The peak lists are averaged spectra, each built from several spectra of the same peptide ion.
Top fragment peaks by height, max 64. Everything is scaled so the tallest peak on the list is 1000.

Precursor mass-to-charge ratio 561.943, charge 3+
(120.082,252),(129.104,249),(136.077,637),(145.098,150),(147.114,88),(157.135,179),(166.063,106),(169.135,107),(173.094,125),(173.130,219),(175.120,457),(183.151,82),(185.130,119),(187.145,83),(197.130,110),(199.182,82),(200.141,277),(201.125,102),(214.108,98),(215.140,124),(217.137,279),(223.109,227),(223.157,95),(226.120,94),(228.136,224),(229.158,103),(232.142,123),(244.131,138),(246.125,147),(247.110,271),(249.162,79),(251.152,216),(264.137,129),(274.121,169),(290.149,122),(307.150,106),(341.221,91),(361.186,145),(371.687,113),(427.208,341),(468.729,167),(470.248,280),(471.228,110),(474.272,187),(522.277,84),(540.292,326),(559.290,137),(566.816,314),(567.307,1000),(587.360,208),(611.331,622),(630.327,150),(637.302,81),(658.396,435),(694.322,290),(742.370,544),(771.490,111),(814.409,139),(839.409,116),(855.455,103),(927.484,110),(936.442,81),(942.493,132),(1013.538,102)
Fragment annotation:
- y1, 175.120
- y2, 290.149
- y3, 427.208
- y3²⁺, 214.108
- y4, 540.292
- y5, 611.331
- y7, 855.455
- y9, 1013.538
- y4-H2O, 522.277
- b3-H2O, 361.186
- immonium Y, 136.077
Hits:
* KYSYEASLMALHDR 99%
Mods: none
Elemental formula: C74H114N20O23S
Matched intensity: 24%
Bond coverage: 7 of 13

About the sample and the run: Source organism: Escherichia coli. These are HCD spectra.